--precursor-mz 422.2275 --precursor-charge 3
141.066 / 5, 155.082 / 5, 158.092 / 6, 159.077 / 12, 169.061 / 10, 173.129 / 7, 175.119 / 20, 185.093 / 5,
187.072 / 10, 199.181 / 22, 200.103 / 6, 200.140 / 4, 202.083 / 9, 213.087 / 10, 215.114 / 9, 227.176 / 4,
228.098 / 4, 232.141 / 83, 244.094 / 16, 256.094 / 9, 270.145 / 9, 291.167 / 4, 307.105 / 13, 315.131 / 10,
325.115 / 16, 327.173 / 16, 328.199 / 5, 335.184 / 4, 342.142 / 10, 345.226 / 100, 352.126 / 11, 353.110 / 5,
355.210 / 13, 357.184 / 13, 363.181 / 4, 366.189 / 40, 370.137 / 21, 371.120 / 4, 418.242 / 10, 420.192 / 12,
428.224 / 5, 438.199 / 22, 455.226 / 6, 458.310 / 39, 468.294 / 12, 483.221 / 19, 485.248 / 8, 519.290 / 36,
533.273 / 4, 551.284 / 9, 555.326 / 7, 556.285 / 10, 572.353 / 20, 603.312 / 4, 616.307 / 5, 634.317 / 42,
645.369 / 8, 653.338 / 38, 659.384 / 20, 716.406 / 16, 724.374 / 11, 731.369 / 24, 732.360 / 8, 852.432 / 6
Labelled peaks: y3 +GSK at 291.167; y4 +H at 428.224; y5 +G at 485.248; y6 +A at 556.285; y7 +P at 653.338; y7^2+ at 327.173; y8 +A at 724.374; y10 +GA at 852.432; b2 +LL at 227.176; a2 at 199.181
Peptide call: LLDAGAAPAGHGSK (90%)
Modified residues: none; Molecular formula: C54H89N17O18; Theoretical neutral mass: 1263.6571 Da; Share of listed intensity explained: 13%; Cleavages seen: 8 of 13; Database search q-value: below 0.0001; Measured neutral mass: 1263.661 Da; Residues the ladder does not order: D3-A4, G5-A6, G12-K14

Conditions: Organism(s): Mycobacterium tuberculosis H37Rv. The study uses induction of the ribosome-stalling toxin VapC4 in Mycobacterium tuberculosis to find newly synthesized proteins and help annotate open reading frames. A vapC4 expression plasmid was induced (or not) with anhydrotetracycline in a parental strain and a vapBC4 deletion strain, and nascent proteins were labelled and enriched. Protease: trypsin. Instrument: Orbitrap Eclipse.